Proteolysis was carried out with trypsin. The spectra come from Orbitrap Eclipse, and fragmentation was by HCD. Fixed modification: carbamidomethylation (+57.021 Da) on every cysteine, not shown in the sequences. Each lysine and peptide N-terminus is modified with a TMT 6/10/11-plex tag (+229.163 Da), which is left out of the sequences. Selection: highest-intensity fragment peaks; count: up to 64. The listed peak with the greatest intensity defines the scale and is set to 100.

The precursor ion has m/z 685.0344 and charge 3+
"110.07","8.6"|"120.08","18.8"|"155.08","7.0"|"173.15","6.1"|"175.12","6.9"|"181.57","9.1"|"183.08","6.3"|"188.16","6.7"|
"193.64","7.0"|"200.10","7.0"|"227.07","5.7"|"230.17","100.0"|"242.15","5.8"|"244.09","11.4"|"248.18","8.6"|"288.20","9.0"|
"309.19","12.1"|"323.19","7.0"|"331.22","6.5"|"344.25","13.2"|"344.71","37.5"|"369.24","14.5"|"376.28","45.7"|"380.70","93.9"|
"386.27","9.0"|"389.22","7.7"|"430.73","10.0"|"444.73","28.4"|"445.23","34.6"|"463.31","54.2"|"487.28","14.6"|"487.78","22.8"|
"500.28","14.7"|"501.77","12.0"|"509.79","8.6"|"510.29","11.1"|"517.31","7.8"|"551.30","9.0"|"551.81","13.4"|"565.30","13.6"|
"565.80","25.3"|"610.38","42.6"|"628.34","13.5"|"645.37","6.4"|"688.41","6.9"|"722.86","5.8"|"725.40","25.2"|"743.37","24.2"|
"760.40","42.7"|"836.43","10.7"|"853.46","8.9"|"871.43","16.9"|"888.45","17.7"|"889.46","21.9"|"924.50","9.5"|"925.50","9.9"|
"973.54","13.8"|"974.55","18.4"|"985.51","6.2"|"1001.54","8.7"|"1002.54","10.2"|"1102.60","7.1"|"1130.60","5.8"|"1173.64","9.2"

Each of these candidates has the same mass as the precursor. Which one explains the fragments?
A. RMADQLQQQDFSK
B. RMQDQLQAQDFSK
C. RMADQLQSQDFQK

The peptide is RMQDQLQAQDFSK (B).

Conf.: 99%
Peak assignments:
mz,ion
230.17,whole tag
380.70,b4++
463.31,y2
376.28,y1
760.40,b4
610.38,y3
444.73,b5++
725.40,y4
743.37,b4-NH3
120.08,immonium F
888.45,b5
871.43,b5-NH3
500.28,b2-NH3
973.54,a6
565.30,b7++
628.34,b3-NH3
244.09,internal QD
836.43,y5-NH3
1002.54,b6 13C
925.50,y6 13C
924.50,y6
386.27,b1
853.46,y5
1001.54,b6
517.31,b2
323.19,b3++
200.10,internal QA
193.64,b1++
645.37,b3
242.15,internal QL